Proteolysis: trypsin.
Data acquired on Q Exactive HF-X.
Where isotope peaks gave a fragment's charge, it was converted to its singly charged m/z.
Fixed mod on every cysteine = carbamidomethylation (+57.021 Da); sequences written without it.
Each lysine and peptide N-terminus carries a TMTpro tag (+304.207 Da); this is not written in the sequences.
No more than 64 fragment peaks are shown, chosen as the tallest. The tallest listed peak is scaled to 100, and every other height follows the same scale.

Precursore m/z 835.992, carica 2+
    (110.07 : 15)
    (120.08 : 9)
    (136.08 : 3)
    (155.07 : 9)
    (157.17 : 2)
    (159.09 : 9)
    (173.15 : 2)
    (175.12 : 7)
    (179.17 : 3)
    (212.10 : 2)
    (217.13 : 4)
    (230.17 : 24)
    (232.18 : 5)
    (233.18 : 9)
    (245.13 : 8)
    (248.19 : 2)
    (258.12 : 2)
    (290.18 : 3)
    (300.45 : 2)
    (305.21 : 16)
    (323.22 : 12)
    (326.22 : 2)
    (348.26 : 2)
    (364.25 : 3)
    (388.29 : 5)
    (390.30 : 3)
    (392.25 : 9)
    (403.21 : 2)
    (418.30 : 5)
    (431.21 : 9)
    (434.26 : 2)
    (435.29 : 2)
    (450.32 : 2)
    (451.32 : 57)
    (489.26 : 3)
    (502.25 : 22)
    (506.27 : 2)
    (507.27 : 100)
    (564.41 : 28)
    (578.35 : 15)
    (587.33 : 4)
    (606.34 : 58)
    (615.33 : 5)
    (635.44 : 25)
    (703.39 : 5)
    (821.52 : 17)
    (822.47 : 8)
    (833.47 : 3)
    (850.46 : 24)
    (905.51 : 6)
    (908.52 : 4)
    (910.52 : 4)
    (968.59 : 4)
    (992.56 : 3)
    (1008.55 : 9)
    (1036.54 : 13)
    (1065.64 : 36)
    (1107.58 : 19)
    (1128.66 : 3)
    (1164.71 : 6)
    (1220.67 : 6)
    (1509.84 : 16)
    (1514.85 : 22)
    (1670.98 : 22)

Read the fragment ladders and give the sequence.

The precursor is at m/z 835.992, its charge is 2+, and its neutral mass is 1669.969 Da.

For the y series, read from the C-terminus and start from water plus a proton (19.018):
y1 451.32: +432.30 = K(+304.21)
y2 564.41: +113.09 = L/I
y3 635.44: +71.03 = A
y4 821.52: +186.08 = W
y5 968.59: +147.07 = F
y6 1065.64: +97.05 = P
y7 1164.71: +99.07 = V
Last y -> MH+ (whole peptide): 506.27 = a gap (could be A + M, or D + S, after taking off the terminal +304.21, in either order)

b ions, from the N-terminus, starting at a proton (1.007):
b1 392.25: +391.24 = S with the terminal +304.21
b2 507.27: +115.02 = D
b3 606.34: +99.07 = V
b4 703.39: +97.05 = P
b5 850.46: +147.07 = F
b6 1036.54: +186.08 = W
b7 1107.58: +71.04 = A
b8 1220.67: +113.09 = L/I
How far from the last b ion to MH+ minus water? 432.30 = K(+304.21)

matched_peptide = SDVPFWAIK; calculated_mass = 1669.969 Da. The mass differences alone cannot distinguish L from I.

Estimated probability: 99%
Identified fragments:
mz,ion
451.32,y1
564.41,y2
635.44,y3
821.52,y4
968.59,y5
1065.64,y6
1164.71,y7
392.25,b1
507.27,b2
606.34,b3
703.39,b4
850.46,b5
1036.54,b6
1107.58,b7
1220.67,b8
489.26,b2-H2O
364.25,a1
578.35,a3
822.47,a5
1008.55,a6
1670.98,prec
217.13,internal-PF-CO
245.13,internal-PF
258.12,internal-WA
431.21,internal-PFW
502.25,internal-PFWA
615.33,internal-PFWAI
120.08,immonium F
159.09,immonium W
305.21,whole tag